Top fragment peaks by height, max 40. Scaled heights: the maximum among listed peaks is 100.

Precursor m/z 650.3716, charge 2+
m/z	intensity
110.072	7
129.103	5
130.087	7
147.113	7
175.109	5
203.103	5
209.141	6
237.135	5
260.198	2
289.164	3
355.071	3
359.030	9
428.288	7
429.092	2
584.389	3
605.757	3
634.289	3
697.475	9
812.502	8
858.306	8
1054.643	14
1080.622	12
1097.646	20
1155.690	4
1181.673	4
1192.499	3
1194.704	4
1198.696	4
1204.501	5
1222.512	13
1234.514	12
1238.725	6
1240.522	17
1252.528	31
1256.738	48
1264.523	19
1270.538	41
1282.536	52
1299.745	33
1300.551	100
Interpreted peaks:
129.103 y(1)-H2O
130.087 y(1)-NH3
147.113 y(1)
175.109 a(2)
203.103 b(2)
260.198 y(2)
428.288 y(4)
584.389 y(5)
697.475 y(6)
812.502 y(7)
1080.622 y(10)-NH3
1097.646 y(10)
1181.673 y(11)-NH3
1198.696 y(11)
1299.745 prec
First choice: TTGGK(+43.01)DLRPALK [low, 50%]
Neutral mass: 1298.729 Da

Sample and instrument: In terms of species, the sample is from Enterobacter cloacae. Conditions of this sample: strain: ATCC 23355; material: cell lysate; extract: streptavidin enrichment of click-labelled proteins. The proteins underwent trypsin digestion. Run on Q Exactive Plus. The software merged each recognised isotope cluster into one peak at charge 1.